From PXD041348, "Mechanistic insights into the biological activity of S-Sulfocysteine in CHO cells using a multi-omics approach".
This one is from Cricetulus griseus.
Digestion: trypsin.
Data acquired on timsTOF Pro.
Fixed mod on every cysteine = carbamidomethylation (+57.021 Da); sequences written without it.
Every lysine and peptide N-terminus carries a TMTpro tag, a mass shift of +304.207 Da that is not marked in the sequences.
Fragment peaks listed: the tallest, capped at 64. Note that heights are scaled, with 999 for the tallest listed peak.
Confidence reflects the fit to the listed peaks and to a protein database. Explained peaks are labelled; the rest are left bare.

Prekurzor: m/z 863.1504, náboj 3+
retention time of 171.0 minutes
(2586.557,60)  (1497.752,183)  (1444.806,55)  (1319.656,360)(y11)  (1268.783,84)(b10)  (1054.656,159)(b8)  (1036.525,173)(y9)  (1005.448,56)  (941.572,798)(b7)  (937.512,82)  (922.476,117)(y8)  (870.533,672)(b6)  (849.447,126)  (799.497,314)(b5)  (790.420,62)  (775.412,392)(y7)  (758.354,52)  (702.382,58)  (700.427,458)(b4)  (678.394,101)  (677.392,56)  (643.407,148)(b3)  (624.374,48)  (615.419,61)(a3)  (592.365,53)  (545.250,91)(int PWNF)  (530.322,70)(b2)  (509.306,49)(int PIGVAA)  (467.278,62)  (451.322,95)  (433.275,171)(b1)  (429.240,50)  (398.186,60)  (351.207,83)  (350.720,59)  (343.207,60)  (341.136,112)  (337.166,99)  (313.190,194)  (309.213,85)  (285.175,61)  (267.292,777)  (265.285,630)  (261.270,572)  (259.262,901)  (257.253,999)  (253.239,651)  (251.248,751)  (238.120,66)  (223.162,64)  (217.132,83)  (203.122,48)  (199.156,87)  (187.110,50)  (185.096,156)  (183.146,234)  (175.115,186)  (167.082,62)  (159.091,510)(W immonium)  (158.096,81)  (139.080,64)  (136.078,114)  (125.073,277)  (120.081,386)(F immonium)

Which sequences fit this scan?
- QPIGVAAIITPWNFPSAMITR | 99%